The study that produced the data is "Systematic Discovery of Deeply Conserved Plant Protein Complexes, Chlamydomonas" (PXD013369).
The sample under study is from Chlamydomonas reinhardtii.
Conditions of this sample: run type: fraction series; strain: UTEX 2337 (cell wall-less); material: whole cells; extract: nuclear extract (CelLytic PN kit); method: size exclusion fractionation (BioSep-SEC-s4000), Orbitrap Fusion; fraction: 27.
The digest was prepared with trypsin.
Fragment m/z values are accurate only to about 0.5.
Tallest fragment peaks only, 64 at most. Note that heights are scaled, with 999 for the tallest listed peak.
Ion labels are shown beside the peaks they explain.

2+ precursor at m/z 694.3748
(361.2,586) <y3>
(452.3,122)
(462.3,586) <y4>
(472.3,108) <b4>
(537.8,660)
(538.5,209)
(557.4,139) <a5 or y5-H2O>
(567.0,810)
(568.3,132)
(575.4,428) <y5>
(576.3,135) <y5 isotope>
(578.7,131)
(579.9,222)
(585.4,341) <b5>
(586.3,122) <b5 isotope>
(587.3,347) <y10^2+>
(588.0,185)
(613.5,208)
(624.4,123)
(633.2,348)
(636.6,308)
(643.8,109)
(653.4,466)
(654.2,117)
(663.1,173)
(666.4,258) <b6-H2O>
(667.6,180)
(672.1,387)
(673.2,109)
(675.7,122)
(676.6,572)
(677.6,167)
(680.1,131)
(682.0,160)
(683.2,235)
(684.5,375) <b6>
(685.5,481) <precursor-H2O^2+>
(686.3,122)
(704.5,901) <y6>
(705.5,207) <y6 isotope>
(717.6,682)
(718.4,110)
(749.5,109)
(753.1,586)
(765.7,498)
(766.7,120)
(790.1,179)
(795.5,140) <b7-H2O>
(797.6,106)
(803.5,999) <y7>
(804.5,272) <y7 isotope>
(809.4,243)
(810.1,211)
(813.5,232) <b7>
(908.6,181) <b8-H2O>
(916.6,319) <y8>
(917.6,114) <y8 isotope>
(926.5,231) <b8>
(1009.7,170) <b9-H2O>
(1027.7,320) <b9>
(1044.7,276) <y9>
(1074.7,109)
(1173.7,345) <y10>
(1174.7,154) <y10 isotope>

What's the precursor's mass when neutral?
That works out to 1386.735 Da: (m/z − 1.00728) × 2.

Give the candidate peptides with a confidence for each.
TIEQLVELTGER
Estimated confidence: 99%